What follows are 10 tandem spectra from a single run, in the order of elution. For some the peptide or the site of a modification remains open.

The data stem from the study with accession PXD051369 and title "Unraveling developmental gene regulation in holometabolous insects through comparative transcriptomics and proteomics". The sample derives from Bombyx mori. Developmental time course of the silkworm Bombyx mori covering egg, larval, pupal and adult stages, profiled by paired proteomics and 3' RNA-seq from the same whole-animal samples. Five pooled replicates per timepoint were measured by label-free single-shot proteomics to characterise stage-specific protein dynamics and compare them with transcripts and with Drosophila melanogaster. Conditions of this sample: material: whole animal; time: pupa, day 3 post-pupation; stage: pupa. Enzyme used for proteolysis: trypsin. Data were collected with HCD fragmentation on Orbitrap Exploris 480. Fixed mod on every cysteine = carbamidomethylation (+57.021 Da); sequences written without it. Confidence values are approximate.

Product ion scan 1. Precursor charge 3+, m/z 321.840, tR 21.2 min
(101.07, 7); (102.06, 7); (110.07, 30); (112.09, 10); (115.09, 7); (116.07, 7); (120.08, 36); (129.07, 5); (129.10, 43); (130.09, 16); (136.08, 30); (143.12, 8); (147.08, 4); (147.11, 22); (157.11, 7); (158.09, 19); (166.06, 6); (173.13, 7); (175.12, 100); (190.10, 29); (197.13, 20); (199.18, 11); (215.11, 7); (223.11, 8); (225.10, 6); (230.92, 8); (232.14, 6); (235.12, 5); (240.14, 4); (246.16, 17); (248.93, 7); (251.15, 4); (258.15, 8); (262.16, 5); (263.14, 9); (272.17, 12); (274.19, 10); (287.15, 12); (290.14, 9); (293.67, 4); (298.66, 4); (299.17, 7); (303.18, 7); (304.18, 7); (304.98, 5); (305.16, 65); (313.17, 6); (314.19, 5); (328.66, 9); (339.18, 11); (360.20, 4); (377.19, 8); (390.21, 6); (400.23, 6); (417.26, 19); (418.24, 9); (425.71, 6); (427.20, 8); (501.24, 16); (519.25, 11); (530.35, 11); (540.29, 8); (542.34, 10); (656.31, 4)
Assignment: LPPHSADAR, 0.99
Chemical formula: C41H66N14O13; Measured neutral mass: 962.498 Da; Order taken from the database: S5-D7
Peak annotations: y1 at 175.12, y2 at 246.16, y5 at 519.25, y6 at 656.31, y6^2+ at 328.66, y7^2+ at 377.19, y8^2+ at 425.71, y1-18 at 157.11, y1-17 at 158.09, y5-18 at 501.24, H immonium at 110.07, R-17 immonium at 112.09

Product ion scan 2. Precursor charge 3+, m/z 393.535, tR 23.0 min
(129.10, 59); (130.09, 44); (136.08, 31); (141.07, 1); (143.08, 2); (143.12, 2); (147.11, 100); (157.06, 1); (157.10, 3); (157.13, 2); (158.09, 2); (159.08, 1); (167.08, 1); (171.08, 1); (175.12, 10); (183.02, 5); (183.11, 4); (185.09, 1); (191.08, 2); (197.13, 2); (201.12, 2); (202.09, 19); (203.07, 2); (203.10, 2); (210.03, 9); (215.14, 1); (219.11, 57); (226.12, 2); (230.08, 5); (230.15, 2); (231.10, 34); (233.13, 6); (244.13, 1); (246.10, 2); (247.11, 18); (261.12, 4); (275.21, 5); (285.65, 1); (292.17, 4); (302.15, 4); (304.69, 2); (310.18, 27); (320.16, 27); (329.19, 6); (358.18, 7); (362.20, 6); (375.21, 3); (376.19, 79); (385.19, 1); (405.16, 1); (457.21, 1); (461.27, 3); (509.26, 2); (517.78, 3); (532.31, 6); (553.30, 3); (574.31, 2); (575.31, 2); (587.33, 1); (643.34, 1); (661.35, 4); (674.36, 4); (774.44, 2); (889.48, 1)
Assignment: TTSDLEAADKK, 0.99
Chemical formula: C48H83N13O21; Measured neutral mass: 1177.583 Da; Order taken from the database: A8-D9
Peak annotations: y1 at 147.11, y2 at 275.21, y4 at 461.27, y5 at 532.31, y6 at 661.35, y7 at 774.44, y8 at 889.48, b2 at 203.10, b4 at 405.16, y1-18 at 129.10, y1-17 at 130.09, y6-18 at 643.34, b2-18 at 185.09

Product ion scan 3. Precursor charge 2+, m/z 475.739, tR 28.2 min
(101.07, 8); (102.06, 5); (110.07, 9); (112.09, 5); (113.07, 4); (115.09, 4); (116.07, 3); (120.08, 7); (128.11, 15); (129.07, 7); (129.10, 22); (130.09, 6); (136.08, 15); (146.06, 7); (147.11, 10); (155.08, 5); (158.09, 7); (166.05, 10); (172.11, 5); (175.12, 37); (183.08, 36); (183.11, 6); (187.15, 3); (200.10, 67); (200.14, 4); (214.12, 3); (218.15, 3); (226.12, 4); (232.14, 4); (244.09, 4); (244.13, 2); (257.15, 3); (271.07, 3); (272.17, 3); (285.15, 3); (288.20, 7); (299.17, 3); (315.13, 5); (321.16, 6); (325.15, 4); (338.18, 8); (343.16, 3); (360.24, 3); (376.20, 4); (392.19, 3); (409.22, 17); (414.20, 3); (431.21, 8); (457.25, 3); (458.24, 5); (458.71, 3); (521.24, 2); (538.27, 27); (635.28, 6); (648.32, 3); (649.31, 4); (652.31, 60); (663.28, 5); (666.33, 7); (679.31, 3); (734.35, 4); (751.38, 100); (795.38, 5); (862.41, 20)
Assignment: AQVNEAYR, 0.99
Chemical formula: C40H63N13O14; Measured neutral mass: 949.463 Da; Order taken from the database: A1-Q2
Peak annotations: y1 at 175.12, y2 at 338.18, y3 at 409.22, y4 at 538.27, y5 at 652.31, y6 at 751.38, y6^2+ at 376.20, b2 at 200.10, b3 at 299.17, y1-17 at 158.09, y2-17 at 321.16, y4-17 at 521.24, y5-17 at 635.28, y6-17 at 734.35, y7-17 at 862.41, y7-18^2+ at 431.21, b2-17 at 183.08, a2 at 172.11, int VN at 214.12, int NE at 244.09, int NEA at 315.13, int VNE-18 at 325.15, int VNE at 343.16, int VNEA at 414.20, Q immonium at 101.07, E immonium at 102.06, R-17 immonium at 112.09, Y immonium at 136.08

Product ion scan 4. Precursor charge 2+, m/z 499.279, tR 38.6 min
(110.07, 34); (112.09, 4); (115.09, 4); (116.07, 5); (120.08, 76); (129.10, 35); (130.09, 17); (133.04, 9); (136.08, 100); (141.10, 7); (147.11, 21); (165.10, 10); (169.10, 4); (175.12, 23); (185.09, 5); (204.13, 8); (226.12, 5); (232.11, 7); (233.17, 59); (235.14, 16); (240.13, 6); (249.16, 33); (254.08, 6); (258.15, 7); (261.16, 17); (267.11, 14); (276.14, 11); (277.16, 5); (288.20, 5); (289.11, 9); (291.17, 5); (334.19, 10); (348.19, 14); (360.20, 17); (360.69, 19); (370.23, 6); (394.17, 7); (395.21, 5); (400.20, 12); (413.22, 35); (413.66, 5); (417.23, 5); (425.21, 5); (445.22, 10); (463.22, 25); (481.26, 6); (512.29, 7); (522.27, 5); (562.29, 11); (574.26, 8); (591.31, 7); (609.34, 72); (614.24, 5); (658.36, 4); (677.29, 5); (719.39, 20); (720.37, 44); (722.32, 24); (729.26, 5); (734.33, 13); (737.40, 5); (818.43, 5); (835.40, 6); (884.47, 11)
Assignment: LFQPVHEK, 0.99
Chemical formula: C47H72N12O12; Measured neutral mass: 996.543 Da; Order taken from the database: H6-E7
Peak annotations: y1 at 147.11, y3 at 413.22, y4 at 512.29, y5 at 609.34, y6 at 737.40, y7 at 884.47, b2 at 261.16, y1-18 at 129.10, y1-17 at 130.09, y2-18 at 258.15, y3-18 at 395.21, y6-18 at 719.39, y6-17 at 720.37, y6-18^2+ at 360.20, y6-17^2+ at 360.69, b7-18^2+ at 417.23, a2 at 233.17, int QP at 226.12, int HE at 267.11, int FQ at 276.14, int PVH at 334.19, H immonium at 110.07, F immonium at 120.08

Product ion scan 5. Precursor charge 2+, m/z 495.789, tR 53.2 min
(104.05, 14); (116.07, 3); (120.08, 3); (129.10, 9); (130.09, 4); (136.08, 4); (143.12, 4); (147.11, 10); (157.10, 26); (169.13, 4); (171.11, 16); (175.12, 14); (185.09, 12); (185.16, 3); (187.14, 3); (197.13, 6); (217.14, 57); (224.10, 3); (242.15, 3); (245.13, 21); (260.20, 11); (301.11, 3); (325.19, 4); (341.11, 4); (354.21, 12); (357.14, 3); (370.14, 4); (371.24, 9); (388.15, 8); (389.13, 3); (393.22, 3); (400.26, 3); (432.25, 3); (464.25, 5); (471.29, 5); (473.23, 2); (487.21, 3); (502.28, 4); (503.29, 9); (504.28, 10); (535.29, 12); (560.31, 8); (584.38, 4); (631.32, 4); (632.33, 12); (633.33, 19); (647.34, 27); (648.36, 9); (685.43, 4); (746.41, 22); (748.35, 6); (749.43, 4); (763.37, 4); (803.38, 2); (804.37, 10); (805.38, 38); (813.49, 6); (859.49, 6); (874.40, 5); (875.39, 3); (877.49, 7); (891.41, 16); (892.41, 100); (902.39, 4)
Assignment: LGATLAAM(ox)VK, 0.90
Chemical formula: C43H79N11O13S; Measured neutral mass: 989.563 Da; Order taken from the database: T4-L5, M8-V9
Peak annotations: y1 at 147.11, y3 at 393.22, y4 at 464.25, y5 at 535.29, y9 at 877.49, b2 at 171.11, b3 at 242.15, y1-18 at 129.10, y1-17 at 130.09, y4-64 at 400.26, y5-64 at 471.29, y6-64 at 584.38, y7-64 at 685.43, y9-64 at 813.49, b4-18 at 325.19, a2 at 143.12, M immonium at 104.05
Further peaks fit a co-eluting peptide: MLVSGAGDIK/2 at m/z 495.77, with b2 at 245.13, y2 at 260.20, y4 at 432.25, y5 at 503.29, y6 at 560.31, y7 at 647.34, y8 at 746.41, y9 at 859.49

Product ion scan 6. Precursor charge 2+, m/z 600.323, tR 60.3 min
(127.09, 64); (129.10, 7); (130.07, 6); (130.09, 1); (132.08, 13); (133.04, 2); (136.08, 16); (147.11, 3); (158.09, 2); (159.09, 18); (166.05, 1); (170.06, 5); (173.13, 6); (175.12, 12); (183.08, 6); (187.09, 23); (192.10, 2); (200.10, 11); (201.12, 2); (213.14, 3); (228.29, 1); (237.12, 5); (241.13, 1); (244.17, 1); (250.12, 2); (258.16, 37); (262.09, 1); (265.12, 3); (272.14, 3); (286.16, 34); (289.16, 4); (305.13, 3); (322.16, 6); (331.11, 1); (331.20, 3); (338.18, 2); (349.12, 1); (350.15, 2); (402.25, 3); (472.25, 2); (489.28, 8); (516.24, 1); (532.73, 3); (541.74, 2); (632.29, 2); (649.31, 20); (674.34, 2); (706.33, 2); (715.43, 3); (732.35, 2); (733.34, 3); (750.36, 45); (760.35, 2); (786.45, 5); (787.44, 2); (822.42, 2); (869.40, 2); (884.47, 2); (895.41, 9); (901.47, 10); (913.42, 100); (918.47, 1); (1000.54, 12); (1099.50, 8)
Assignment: AQVDANLELAR, 0.90
Chemical formula: C50H86N16O18; Measured neutral mass: 1198.631 Da; Order taken from the database: A1-Q2, A5-A10
Peak annotations: y1 at 175.12, y7 at 786.45, y8 at 901.47, y9 at 1000.54, b2 at 200.10, y1-17 at 158.09, b2-17 at 183.08
Further peaks fit a co-eluting peptide: VWYTCSINR/2 at m/z 599.79, with b2 at 286.16, y2 at 289.16, y3 at 402.25, y4 at 489.28, y5 at 649.31, y6 at 750.36, y7 at 913.42, y8 at 1099.50

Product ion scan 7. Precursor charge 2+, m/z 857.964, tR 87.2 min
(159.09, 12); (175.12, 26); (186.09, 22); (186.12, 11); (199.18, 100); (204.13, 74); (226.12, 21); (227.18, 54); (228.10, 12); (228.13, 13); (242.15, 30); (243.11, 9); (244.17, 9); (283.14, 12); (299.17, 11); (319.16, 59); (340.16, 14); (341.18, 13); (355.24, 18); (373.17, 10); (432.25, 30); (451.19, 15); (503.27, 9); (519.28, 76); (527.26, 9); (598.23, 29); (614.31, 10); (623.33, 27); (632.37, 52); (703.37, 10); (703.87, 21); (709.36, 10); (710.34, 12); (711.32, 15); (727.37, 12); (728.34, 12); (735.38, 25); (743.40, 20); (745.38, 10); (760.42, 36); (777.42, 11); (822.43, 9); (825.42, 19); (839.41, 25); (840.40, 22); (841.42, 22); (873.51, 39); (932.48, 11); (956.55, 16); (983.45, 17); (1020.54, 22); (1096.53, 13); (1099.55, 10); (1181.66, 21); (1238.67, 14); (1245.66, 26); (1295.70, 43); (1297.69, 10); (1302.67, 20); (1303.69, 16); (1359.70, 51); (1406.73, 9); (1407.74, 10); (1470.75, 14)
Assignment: LITDHEIYNIIQDK, 0.60 or something else, 0.40
Measured neutral mass: 1713.913 Da
Peak annotations: y4 at 503.27, b2 at 227.18, b6 at 709.36, b7 at 822.43, b9 at 1099.55, y3-17 at 373.17, y12-18 at 1470.75, a2 at 199.18

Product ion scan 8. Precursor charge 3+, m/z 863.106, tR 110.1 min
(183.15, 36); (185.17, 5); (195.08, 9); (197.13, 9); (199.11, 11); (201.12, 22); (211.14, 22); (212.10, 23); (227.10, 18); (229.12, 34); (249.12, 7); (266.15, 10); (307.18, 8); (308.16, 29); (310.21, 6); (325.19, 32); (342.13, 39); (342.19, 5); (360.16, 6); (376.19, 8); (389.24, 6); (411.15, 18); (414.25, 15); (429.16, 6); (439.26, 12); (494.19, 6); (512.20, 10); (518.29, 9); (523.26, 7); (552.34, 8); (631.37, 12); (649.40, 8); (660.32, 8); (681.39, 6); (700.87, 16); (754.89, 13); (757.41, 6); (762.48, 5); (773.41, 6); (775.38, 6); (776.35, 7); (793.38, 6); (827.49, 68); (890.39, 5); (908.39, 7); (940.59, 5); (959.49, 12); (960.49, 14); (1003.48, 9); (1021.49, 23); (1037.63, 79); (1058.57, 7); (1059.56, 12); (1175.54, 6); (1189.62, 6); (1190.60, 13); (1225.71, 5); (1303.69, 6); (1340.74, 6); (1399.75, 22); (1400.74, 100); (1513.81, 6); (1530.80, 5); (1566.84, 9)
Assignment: VEFTETSNLPEDSTPLPVLELEK, 0.99
Chemical formula: C115H183N25O42; Measured neutral mass: 2586.296 Da; Order taken from the database: V1-E2, T4-N8, P10-E11, S13-T14, P15-L16, P17-V18, L21-K23
Peak annotations: y3 at 389.24, y4 at 518.29, y5 at 631.37, y7 at 827.49, y7^2+ at 414.25, y9 at 1037.63, y11 at 1225.71, y12 at 1340.74, y14 at 1566.84, b2 at 229.12, b3 at 376.19, b8 at 908.39, b9 at 1021.49, b7-18 at 776.35, b8-18 at 890.39, b9-18 at 1003.48, a2 at 201.12, int LPV at 310.21, int NLP at 325.19, int PED at 342.13, int PEDS at 429.16, int PVLE at 439.26, int PVLEL at 552.34, int PLPVLE at 649.40

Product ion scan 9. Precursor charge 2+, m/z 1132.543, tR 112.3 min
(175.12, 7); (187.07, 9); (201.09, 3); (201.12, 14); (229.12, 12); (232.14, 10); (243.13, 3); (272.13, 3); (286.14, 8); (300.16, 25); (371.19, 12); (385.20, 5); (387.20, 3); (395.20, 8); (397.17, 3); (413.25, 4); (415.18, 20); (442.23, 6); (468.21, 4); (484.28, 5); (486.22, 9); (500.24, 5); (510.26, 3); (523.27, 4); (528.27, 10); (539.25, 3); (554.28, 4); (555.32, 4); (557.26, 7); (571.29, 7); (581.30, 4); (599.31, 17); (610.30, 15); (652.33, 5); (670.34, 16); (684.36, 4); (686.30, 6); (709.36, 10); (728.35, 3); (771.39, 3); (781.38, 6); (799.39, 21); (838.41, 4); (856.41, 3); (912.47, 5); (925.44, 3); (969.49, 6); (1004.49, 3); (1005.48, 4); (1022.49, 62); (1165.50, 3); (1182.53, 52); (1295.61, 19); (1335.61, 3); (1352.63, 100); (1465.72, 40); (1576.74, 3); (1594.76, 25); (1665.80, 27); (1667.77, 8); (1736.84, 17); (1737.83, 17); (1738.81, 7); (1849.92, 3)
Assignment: DIGELAAEIGLCPSEVSQYGR, 0.99
Chemical formula: C96H154N26O35S; Measured neutral mass: 2263.071 Da; Order taken from the database: D1-I2
Peak annotations: y1 at 175.12, y2 at 232.14, y3 at 395.20, y4 at 523.27, y5 at 610.30, y6 at 709.36, y7 at 838.41, y8 at 925.44, y9 at 1022.49, y10 at 1182.53, y11 at 1295.61, y12 at 1352.63, y13 at 1465.72, y14 at 1594.76, y15 at 1665.80, y16 at 1736.84, y17 at 1849.92, b2 at 229.12, b3 at 286.14, b4 at 415.18, b5 at 528.27, b6 at 599.31, b7 at 670.34, b8 at 799.39, b9 at 912.47, b10 at 969.49, y9-18 at 1004.49, y10-17 at 1165.50, y12-17 at 1335.61, y14-18 at 1576.74, b5-18 at 510.26, b6-18 at 581.30, b7-18 at 652.33, b8-18 at 781.38, a2 at 201.12, a8 at 771.39, int GE at 187.07, int AE at 201.09, int EL at 243.13, int AAE at 272.13, int IGE at 300.16, int GELA at 371.19, int PSEVS at 500.24

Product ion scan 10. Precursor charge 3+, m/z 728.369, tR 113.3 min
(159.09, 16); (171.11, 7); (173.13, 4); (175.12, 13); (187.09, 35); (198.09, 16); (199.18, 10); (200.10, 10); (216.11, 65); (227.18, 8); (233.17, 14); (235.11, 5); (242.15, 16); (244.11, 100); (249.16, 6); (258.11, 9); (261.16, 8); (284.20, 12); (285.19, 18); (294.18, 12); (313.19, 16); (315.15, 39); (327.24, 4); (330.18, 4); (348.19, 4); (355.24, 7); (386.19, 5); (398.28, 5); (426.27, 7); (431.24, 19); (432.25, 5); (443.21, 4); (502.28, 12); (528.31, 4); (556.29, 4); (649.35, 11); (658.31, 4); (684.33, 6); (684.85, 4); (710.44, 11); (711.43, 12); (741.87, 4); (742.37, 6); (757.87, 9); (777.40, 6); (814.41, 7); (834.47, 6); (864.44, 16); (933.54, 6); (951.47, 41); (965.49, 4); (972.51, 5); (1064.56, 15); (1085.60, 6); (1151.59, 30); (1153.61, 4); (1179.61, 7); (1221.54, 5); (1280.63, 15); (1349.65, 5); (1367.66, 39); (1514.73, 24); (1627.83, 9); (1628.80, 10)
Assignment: GWAAGILFSESLSSQFAHFK, 0.99
Chemical formula: C103H147N25O28; Measured neutral mass: 2182.085 Da; Order taken from the database: G1-W2, F19-K20
Peak annotations: y2 at 294.18, y3 at 431.24, y4 at 502.28, y5 at 649.35, y6 at 777.40, y7 at 864.44, y8 at 951.47, y9 at 1064.56, y10 at 1151.59, y11 at 1280.63, y12 at 1367.66, y12^2+ at 684.33, y13 at 1514.73, y13^2+ at 757.87, y14 at 1627.83, y14^2+ at 814.41, b2 at 244.11, b3 at 315.15, b4 at 386.19, b5 at 443.21, b6 at 556.29, y12-18 at 1349.65, a2 at 216.11, int GI at 171.11, int IL-28 at 199.18, int AAG at 200.10, int IL at 227.18, int LF-28 at 233.17, int FS at 235.11, int AGI at 242.15, int LF at 261.16, int GIL at 284.20, int AAGI at 313.19, int LFS-18 at 330.18, int LFS at 348.19, int AGIL at 355.24, W immonium at 159.09